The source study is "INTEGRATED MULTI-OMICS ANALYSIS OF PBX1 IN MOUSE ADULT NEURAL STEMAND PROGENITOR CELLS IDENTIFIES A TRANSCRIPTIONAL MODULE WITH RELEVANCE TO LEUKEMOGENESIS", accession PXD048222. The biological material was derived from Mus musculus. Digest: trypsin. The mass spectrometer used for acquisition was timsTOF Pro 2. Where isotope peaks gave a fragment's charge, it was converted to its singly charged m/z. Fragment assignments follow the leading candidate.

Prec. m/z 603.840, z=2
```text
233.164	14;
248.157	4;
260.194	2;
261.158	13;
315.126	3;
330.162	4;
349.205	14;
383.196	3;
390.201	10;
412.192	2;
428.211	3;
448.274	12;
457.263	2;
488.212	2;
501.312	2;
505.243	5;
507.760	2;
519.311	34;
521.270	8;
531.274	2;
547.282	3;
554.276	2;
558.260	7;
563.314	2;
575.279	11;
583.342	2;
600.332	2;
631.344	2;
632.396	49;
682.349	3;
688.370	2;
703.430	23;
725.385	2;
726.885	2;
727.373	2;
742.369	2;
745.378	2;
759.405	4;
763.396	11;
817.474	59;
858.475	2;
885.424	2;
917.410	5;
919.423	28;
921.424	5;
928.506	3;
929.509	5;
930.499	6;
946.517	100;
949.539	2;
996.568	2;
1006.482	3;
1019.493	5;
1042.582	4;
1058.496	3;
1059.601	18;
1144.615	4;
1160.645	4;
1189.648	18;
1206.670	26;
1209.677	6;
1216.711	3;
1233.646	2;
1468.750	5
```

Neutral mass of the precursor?
The value is 1205.665 Da, the product of (m/z − 1.00728) and 2.

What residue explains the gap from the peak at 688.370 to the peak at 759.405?
Observed 71.035, residue mass 71.037, matched to alanine (A).

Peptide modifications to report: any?
No, there is none to report.

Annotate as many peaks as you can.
{"a2": 233.164, "y2": 248.157, "b2": 261.158, "internal ENA": 315.126, "y3": 349.205, "b3": 390.201, "internal LENA": 428.211, "y4": 448.274, "y5": 519.311, "a5": 547.282, "b5": 575.279, "y6": 632.396, "b6": 688.370, "y7": 703.430, "b7-NH3": 742.369, "b7": 759.405, "y8": 817.474, "b8": 858.475, "y9-H2O": 928.506, "y9": 946.517, "y10-NH3": 1042.582, "y10": 1059.601, "precursor": 1206.670}

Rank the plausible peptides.
1. FLENALAVTTK - 99%

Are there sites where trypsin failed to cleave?
Missed cleavages: none.

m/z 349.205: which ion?
The peak at m/z 349.205 is assigned to y3, which represents the last 3 residues (TTK), charge 1+.